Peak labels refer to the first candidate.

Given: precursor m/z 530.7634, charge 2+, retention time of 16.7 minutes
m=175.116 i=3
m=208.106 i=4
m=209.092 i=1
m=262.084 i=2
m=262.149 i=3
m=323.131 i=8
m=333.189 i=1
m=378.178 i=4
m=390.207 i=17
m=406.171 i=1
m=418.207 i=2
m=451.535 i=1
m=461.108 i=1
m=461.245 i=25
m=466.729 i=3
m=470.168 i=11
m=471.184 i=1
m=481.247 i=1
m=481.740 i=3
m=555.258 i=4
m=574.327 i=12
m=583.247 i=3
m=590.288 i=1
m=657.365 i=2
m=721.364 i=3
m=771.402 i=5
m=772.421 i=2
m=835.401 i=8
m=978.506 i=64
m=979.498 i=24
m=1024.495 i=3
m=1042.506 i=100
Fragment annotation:
175.12,y1 +R
262.15,y2 +S
333.19,y3 +A
390.21,y4 +G
461.25,y5 +A
574.33,y6 +L
721.36,y7 +M[+15.9949]
835.40,y8 +N
418.21,y8++
466.73,y9++ +P
657.37,y7-CH4SO
771.40,y8-CH4SO
208.11,b2-H2O
209.09,b2-NH3
323.13,b3-NH3
470.17,b4-NH3
583.25,b5-NH3
Top hit: QPNM[+15.9949]LAGASR
Estimated probability: 99%
Next best: -
Mods: oxidation on M4; Molecular formula: C42H73N15O15S; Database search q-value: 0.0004; Protein match: Trailer hitch, isoform F (tral, M9PI44)

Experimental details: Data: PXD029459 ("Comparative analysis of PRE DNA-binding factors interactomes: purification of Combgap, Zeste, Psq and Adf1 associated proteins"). Organism(s): Drosophila melanogaster. Recorded for this sample: strain: S2 cells; material: nuclear extract; extract: immunoprecipitation eluate. The proteins were cleaved with trypsin. Spectrometer: Orbitrap Fusion Lumos.